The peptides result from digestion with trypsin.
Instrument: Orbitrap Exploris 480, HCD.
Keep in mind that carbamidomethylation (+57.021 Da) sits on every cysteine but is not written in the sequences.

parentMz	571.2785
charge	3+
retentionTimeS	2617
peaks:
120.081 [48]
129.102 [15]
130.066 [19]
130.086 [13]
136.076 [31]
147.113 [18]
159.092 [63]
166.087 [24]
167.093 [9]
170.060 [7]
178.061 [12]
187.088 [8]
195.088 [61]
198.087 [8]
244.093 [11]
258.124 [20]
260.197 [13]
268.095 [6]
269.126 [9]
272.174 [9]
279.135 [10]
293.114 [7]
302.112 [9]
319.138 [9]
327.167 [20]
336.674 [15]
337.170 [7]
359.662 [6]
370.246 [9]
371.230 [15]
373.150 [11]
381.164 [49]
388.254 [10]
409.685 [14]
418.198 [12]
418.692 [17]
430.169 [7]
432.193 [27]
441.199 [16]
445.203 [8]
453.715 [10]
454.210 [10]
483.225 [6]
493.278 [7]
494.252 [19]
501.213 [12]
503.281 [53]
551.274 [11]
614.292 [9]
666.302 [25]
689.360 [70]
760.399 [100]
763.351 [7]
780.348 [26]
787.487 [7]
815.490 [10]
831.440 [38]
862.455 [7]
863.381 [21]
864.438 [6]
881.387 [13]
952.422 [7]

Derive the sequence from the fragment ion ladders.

The precursor ion at m/z 571.2785 carries charge 3+, so its neutral mass is 1710.814 Da.

Here is the y series, read from the C-terminus and starting from water plus a proton (19.018):
y1 147.113: +128.095 = K
y2 260.197: +113.084 = L/I
y3 388.254: +128.057 = Q
y4 503.281: +115.027 = D
y5 689.360: +186.079 = W
y6 760.399: +71.039 = A
y7 831.440: +71.041 = A
Subtract the last y ion from the whole peptide (MH+): 880.38 = residues not identified by this step

b series, reading in from the N-terminus, initial value a proton (1.007):
b2 195.088: +194.081 = perhaps G + H (order unknown)
b3 381.164: +186.076 = W
b4 494.252: +113.088 = L/I
b5 551.274: +57.022 = G
b6 666.302: +115.028 = D
b7 780.348: +114.046 = N
b8 881.387: +101.039 = T
b9 952.422: +71.035 = A

Combined: <gap 194.081>WLGDNTAAWDQLK. These steps give only the mass of each gap. Leu and Ile weigh the same, so both are written L.

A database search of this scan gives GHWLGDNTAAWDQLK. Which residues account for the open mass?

194.081 = GH (calculated 194.080)
Its calculated mass is 1710.811 Da, and the precursor gives 1710.814.

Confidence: very high, 99%
Marked peaks: 147.11 y1 +K | 260.20 y2 +L | 388.25 y3 +Q | 503.28 y4 +D | 689.36 y5 +W | 760.40 y6 +A | 831.44 y7 +A | 195.09 b2 +GH | 381.16 b3 +W | 494.25 b4 +L | 551.27 b5 +G | 666.30 b6 +D | 780.35 b7 +N | 881.39 b8 +T | 441.20 b8^2 | 952.42 b9 +A | 129.10 y1-H2O | 130.09 y1-NH3 | 370.25 y3-H2O | 371.23 y3-NH3 | 336.67 y5-NH3^2 | 863.38 b8-H2O | 432.19 b8-H2O^2 | 167.09 a2 | 244.09 internal DQ | 258.12 internal AW | 302.11 internal WD | 373.15 internal AWD | 501.21 internal AWDQ | 159.09 imm W